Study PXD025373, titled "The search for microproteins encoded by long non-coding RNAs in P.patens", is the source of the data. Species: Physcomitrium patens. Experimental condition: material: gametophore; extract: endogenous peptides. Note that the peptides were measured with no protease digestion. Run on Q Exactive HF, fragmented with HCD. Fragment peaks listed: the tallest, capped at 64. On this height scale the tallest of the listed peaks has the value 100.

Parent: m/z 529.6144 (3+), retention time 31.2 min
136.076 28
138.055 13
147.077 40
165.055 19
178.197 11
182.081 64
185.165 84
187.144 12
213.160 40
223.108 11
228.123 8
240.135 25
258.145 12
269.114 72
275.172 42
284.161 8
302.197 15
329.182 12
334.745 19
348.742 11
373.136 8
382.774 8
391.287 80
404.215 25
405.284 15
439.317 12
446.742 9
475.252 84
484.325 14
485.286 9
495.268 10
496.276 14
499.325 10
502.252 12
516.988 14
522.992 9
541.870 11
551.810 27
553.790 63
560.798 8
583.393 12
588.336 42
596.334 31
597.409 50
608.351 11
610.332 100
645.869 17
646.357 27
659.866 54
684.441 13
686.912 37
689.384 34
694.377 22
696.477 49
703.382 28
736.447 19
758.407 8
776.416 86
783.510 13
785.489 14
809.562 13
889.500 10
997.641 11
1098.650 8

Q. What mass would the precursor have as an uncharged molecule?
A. First m/z − 1.00728, then × 3: 1585.821 Da.

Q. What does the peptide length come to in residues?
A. Length: 13 residues.

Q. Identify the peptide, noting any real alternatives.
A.
1) NRKQEVHVDLVSY | 0.99

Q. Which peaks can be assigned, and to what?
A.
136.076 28 immonium Y
138.055 13 unknown
147.077 40 unknown
165.055 19 unknown
178.197 11 unknown
182.081 64 y1
185.165 84 unknown
187.144 12 unknown
213.160 40 unknown
223.108 11 unknown
228.123 8 unknown
240.135 25 unknown
258.145 12 unknown
269.114 72 y2
275.172 42 unknown
284.161 8 unknown
302.197 15 unknown
329.182 12 unknown
334.745 19 unknown
348.742 11 unknown
373.136 8 unknown
382.774 8 unknown
391.287 80 unknown
404.215 25 unknown
405.284 15 unknown
439.317 12 unknown
446.742 9 b7^2+
475.252 84 unknown
484.325 14 unknown
485.286 9 unknown
495.268 10 unknown
496.276 14 b8^2+
499.325 10 unknown
502.252 12 unknown
516.988 14 unknown
522.992 9 unknown
541.870 11 unknown
551.810 27 unknown
553.790 63 b9^2+
560.798 8 unknown
583.393 12 unknown
588.336 42 unknown
596.334 31 unknown
597.409 50 unknown
608.351 11 unknown
610.332 100 b10^2+
645.869 17 unknown
646.357 27 unknown
659.866 54 b11^2+
684.441 13 unknown
686.912 37 unknown
689.384 34 unknown
694.377 22 b12-18^2+
696.477 49 unknown
703.382 28 b12^2+
736.447 19 unknown
758.407 8 unknown
776.416 86 unknown
783.510 13 unknown
785.489 14 unknown
809.562 13 unknown
889.500 10 unknown
997.641 11 unknown
1098.650 8 unknown
Further peaks fit a co-eluting peptide: IVKKNILSTIAEKQ (3+, m/z 528.99): y1 147.077, b2 213.160, y2 275.172, y3 404.215, y4 475.252, b5 583.393, y5 588.336, y6 689.384, b6 696.477, y7 776.416, b7 809.562, y8 889.500, b9 997.641